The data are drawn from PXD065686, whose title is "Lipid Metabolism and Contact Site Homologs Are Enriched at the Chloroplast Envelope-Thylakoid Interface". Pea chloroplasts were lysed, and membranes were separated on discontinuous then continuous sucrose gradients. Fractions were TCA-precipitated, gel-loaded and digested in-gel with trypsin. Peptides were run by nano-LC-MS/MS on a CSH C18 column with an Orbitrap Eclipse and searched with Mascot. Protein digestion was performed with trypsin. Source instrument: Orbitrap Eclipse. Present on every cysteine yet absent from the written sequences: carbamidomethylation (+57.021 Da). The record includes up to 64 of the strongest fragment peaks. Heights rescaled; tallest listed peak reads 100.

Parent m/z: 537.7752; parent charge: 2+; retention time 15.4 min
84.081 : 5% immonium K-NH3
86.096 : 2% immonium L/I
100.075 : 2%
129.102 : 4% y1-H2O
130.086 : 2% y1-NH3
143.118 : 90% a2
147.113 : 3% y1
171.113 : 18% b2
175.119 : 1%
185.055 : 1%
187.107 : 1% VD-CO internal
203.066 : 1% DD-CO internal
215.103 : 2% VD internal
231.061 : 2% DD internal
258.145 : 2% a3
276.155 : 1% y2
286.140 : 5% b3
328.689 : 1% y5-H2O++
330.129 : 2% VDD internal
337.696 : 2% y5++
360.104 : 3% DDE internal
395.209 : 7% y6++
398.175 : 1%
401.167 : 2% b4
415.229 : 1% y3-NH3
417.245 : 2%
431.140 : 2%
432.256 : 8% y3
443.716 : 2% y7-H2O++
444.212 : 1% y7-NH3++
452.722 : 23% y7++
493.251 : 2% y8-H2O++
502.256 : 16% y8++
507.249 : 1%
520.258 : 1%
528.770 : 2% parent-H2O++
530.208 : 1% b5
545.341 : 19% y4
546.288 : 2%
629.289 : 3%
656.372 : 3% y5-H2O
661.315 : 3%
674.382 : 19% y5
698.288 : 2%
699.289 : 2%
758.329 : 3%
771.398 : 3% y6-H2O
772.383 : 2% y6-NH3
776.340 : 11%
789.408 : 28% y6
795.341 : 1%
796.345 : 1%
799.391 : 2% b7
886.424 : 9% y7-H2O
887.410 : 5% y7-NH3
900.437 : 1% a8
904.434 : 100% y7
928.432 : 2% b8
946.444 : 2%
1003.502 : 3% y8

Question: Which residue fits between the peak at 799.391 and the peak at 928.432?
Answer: Between the peaks lies a gap of 129.041, matching glutamate (E), for which the residue mass is 129.043.

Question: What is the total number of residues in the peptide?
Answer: Number of residues: 9.

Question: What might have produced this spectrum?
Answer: AVDDEIREK, probability 99%

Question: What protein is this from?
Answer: Sec-independent protein translocase protein TATC, chloroplastic (TATC, Q94G17, Pisum sativum), residues 53 to 61 (other genes whose proteins hold it: 1).

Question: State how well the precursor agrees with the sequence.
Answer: By calculation the m/z is 537.7749, which means an error of +0.5 ppm.